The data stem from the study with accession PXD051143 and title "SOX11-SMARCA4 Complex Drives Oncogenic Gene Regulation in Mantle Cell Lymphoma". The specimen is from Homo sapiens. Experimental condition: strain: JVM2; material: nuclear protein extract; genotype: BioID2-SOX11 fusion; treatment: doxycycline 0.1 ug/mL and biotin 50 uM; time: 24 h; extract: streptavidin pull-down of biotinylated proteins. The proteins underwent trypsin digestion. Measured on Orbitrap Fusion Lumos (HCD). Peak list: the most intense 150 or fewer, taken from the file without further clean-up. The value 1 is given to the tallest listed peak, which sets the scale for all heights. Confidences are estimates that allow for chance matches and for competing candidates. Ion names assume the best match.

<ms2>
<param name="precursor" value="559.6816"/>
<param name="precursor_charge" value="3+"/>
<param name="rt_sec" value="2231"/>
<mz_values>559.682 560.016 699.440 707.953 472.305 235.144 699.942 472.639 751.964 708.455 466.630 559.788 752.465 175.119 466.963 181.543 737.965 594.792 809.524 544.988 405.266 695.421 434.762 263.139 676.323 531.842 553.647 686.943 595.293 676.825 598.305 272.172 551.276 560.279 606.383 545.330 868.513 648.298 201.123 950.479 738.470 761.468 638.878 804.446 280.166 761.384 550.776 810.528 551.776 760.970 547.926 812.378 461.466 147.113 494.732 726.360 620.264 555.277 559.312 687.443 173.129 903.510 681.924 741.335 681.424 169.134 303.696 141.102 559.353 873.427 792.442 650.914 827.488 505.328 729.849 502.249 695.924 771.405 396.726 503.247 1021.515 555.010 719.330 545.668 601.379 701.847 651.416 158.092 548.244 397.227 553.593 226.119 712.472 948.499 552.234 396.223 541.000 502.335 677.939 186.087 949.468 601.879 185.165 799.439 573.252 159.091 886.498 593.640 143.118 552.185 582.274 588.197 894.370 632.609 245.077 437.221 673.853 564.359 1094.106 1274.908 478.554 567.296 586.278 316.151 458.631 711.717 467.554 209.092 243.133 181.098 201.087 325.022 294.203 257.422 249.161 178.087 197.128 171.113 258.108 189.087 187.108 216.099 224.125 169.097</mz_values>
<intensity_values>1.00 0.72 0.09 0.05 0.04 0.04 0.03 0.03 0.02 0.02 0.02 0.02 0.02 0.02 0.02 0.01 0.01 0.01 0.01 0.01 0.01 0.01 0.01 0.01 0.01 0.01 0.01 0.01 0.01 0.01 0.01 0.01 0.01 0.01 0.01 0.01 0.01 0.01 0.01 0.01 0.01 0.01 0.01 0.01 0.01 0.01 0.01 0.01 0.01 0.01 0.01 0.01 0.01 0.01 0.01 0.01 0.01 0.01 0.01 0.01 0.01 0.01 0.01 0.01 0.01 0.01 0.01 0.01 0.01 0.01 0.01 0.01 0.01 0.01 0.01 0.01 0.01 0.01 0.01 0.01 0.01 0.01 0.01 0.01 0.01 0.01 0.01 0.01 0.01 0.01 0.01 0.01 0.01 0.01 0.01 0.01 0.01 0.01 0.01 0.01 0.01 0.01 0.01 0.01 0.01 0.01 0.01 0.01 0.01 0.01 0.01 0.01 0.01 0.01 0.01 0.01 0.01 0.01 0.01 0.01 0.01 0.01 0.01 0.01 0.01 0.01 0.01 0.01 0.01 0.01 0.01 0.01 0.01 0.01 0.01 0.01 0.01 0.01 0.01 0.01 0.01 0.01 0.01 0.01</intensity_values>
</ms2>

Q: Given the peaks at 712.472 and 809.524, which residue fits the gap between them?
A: Taking the difference yields 97.052, in agreement with proline (P), residue mass 97.053.

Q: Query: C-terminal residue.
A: The residue is arginine (R).

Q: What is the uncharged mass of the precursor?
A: 1676.023 Da [(m/z − 1.00728) × 3].

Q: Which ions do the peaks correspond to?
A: 175.119: y1 | 502.335: y4 | 712.472: y6 | 809.524: y7 | 405.266: y7^2 | 531.842: y9^2 | 707.953: y12^2 | 472.305: y12^3 | 505.328: y13^3 | 263.139: b2 | 868.513: b7 | 434.762: b7^2 | 638.878: b11^2 | 695.421: b12^2 | 751.964: b13^2 | 158.092: y1-NH3 | 601.379: y10-NH3^2 | 650.914: y11-NH3^2 | 699.440: y12-NH3^2 | 235.144: a2 | 559.682: parent^3 | 169.134: internal VP-CO | 197.128: internal VP | 606.383: internal PVRPR | 472.639: y12^3 13C | 560.016: parent^3 13C | 601.879: y10-NH3^2 13C | 651.416: y11-NH3^2 13C | 695.924: b12^2 13C | 699.942: y12-NH3^2 13C | 708.455: y12^2 13C | 752.465: b13^2 13C | 810.528: y7 13C

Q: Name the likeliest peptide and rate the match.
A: YVPVRPRPPITLLR
Confidence in the match: almost certain